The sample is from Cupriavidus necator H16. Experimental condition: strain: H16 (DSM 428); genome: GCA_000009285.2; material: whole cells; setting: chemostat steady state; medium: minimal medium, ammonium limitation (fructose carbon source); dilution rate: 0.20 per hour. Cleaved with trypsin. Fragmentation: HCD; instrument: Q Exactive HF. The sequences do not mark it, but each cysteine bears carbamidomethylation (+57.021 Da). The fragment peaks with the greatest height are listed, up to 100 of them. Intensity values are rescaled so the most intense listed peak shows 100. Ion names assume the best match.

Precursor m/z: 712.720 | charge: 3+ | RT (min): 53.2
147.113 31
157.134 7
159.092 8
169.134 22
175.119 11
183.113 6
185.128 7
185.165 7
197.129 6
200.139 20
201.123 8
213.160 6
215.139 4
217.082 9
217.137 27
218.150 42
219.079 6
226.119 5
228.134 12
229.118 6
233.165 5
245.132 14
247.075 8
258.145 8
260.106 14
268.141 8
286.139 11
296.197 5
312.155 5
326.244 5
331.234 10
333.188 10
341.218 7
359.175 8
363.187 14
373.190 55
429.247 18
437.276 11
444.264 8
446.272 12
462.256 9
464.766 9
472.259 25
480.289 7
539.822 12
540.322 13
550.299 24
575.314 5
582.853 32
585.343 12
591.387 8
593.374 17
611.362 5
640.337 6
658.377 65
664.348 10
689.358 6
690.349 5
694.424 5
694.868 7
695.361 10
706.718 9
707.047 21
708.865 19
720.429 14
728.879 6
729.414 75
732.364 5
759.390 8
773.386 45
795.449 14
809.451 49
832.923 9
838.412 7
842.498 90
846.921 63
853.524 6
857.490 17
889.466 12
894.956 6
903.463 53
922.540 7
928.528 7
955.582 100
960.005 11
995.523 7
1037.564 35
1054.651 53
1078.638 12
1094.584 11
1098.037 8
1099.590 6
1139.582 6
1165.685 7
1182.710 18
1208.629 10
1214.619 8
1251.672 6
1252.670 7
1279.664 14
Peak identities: 147.113: y1, 218.150: y2, 331.234: y3, 591.387: y5, 296.197: y5(2+), 720.429: y6, 857.490: y7, 429.247: y7(2+), 928.528: y8, 464.766: y8(2+), 1099.590: y10, 550.299: y10(2+), 1214.619: y11, 664.348: y12(2+), 268.141: b2, 480.289: b4, 593.374: b5, 694.424: b6, 809.451: b7, 922.540: b8, 1037.564: b9, 1094.584: b10, 1208.629: b11, 1279.664: b12, 640.337: b12(2+), 708.865: b13(2+), 773.386: b14(2+), 846.921: b15(2+), 903.463: b16(2+), 960.005: b17(2+), 995.523: b18(2+), 200.139: y2-18, 201.123: y2-17, 838.412: b15-17(2+), 894.956: b16-17(2+), 1251.672: a12, 706.718: prec-18(3+), 707.047: prec-17(3+), 286.139: LDG internal, 326.244: LVI internal, 1252.670: a12 13C
Best match: (-17.03)-QRLVITDLDGNAHEFLIAK
Confidence: very high
Mods: cyclisation to pyroglutamate on the N-terminus
Monoisotopic mass: 2135.1375 Da
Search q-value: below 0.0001
From protein: DNA-directed RNA polymerase subunit beta' (rpoC, Q0K607)
Another precursor seems to contribute: SEM(+15.99)CLILESLGIPVEVHHHEVAGQGQNEIGTR/5 at m/z 711.95, with 175.119: y1, 217.082: b2, 333.188: y3, 446.272: y4, 575.314: y5, 689.358: y6